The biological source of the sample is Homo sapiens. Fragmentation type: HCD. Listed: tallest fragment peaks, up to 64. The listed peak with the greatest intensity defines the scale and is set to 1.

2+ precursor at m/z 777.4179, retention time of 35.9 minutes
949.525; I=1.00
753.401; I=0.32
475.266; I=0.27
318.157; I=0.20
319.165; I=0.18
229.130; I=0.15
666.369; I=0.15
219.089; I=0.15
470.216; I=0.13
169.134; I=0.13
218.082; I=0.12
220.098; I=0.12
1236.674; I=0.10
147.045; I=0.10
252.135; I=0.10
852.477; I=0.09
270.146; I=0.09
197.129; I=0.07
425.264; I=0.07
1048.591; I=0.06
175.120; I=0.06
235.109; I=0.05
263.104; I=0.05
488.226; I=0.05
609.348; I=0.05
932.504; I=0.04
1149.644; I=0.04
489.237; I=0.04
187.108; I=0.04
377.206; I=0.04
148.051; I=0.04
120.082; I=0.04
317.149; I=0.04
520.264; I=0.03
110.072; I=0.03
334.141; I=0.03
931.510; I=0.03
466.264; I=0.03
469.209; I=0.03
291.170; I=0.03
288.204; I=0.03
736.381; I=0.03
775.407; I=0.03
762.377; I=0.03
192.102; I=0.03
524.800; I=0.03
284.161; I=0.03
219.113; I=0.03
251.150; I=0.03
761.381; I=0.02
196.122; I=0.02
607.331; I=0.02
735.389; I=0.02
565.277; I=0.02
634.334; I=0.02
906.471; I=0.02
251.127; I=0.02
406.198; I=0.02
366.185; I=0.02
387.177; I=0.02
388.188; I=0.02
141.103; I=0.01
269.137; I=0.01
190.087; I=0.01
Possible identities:
1) FAVSTVPVSGPSHLR: very likely, 90%
Modifications: none; Error: -9.6 ppm; Share of listed intensity explained: 58%; Bond coverage: 12 of 14; Source protein: Putative hydrolase DDAH2 (DDAH2, O95865); Protein positions: 159-173
Fragment assignments: 949.525 y9 | 753.401 y7 | 475.266 y9^2 | 666.369 y6 | 169.134 internal-VP-CO | 1236.674 y12 | 852.477 y8 | 197.129 internal-VP | 425.264 y3 | 1048.591 y10 | 175.120 y1 | 609.348 y5 | 932.504 y9-NH3 | 1149.644 y11 | 187.108 internal-VS | 377.206 y7^2 | 120.082 Imm-F | 110.072 Imm-H | 931.510 y9-H2O | 466.264 y9-H2O^2 | 288.204 y2 | 736.381 y7-NH3 | 524.800 y10^2 | 284.161 internal-PVS | 219.113 b2 | 251.150 internal-HL | 735.389 y7-H2O